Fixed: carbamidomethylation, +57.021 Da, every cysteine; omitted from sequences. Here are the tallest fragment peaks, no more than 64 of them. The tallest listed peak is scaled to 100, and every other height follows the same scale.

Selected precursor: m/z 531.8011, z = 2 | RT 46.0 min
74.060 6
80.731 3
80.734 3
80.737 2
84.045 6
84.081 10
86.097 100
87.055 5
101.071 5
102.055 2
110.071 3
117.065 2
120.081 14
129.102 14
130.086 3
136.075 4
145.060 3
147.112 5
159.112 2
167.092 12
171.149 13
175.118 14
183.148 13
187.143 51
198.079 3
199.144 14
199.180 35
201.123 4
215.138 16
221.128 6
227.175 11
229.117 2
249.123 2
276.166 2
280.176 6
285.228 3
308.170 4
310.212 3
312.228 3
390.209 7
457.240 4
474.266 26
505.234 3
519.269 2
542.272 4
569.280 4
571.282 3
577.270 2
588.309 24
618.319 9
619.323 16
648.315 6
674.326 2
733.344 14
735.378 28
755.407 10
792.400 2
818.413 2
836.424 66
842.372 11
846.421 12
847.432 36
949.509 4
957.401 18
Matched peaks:
175.12	y1+ +R
276.17	y2+ +T
474.27	y4+ +PT
588.31	y5+ +N
735.38	y6+ +F
836.42	y7+ +T
949.51	y8+ +L
227.18	b2+ +LL
457.24	y4-NH3+
571.28	y5-NH3+
818.41	y7-H2O+
310.21	b3-H2O+
199.18	a2+
221.13	internal-TF-CO
249.12	internal-TF
74.06	imm. T
86.10	imm. L/I
87.06	imm. N
120.08	imm. F
Candidate sequences:
1. LLTFNPTTR (confident)
Chemical formula: C48H79N13O14 | Calculated mass: 1061.5869 Da | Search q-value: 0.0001 | Protein match: Mitogen-activated protein kinase (A0A3Q0KFK2) | Taxon: Schistosoma mansoni | Neutral mass: 1061.588 Da
Probably co-isolated: TLLDIDNTR, charge 2, m/z 530.78; its peaks: b2+ 215.14, y3+ 390.21, y4+ 505.23, y5+ 618.32, y6+ 733.34

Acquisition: The sample was sourced from Schistosoma mansoni. Dissected worm fragments were sonicated, denatured with RapiGest, reduced, alkylated and trypsin-digested; 700 ng of peptides per run were separated over a 90 min gradient on a Q Exactive HF in positive mode with Top16 DDA. The sample: material: esophageal fragment of adult worm; time: adult, 45 days after mouse infection. Protein cleavage by trypsin. Data were collected on Q Exactive HF.